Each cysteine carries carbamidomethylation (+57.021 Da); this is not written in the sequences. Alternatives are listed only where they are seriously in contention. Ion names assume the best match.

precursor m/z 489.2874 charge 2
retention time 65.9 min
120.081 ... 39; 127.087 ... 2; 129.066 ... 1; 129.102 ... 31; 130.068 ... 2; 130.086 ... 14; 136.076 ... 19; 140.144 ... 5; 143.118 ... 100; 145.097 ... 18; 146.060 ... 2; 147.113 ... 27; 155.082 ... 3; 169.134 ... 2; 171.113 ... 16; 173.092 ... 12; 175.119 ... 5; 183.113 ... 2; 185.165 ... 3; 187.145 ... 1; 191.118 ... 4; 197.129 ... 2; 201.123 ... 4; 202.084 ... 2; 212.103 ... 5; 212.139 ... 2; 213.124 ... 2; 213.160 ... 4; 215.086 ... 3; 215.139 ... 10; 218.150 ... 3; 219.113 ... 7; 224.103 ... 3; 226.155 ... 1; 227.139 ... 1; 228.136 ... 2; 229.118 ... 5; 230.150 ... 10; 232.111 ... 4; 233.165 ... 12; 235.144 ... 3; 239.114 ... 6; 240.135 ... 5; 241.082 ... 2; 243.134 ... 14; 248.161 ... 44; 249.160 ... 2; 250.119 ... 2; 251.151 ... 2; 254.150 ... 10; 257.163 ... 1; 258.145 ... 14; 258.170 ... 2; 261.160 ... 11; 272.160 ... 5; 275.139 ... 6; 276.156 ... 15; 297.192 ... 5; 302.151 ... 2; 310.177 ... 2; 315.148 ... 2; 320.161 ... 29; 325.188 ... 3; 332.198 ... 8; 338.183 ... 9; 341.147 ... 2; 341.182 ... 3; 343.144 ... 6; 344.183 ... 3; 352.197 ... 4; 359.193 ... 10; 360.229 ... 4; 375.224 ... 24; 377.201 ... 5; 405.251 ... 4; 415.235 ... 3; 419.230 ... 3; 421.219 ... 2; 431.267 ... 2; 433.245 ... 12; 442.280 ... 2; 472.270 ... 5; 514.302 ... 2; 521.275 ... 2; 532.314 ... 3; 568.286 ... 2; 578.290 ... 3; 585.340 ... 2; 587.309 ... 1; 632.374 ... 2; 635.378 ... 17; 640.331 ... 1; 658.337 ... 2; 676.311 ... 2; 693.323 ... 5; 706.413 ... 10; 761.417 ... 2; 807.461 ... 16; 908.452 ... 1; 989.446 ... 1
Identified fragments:
120.081  imm F
129.102  y1-H2O
130.086  y1-NH3
143.118  a2
145.097  internal-TA-CO
147.113  y1
155.082  internal-TA-H2O
171.113  b2
173.092  internal-TA
185.165  internal-IV-CO
187.145  internal-IT-CO
191.118  internal-AF-CO
197.129  internal-IT-H2O
201.123  internal-VE-CO
213.160  internal-IV
215.139  internal-IT
219.113  internal-AF
229.118  internal-VE
233.165  internal-FI-CO
254.150  b3-H2O
258.145  y2-H2O
261.160  internal-FI
272.160  b3
276.156  y2
302.151  internal-TAF-H2O
320.161  internal-TAF
325.188  b4-H2O
332.198  internal-AFI
360.229  internal-FIV
375.224  y3
431.267  internal-AFIV
433.245  internal-ITAF
585.340  b6-H2O
635.378  y5
706.413  y6
807.461  y7
Possible sequences:
#1 GITAFIVEK [98%]
Molecular formula: C46H76N10O13
Calculated monoisotopic mass: 976.5593 Da
Bond coverage: 6 of 8
Neutral mass: 976.560 Da
Order not shown by the fragments: G1-I2, F5-I6

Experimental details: Recorded for this sample: organism: Clostridium kluyveri-dominated enrichment culture; material: cell pellet; medium: mineral medium. The enzyme used for digestion was trypsin. How were the spectra acquired? On Q Exactive, using HCD.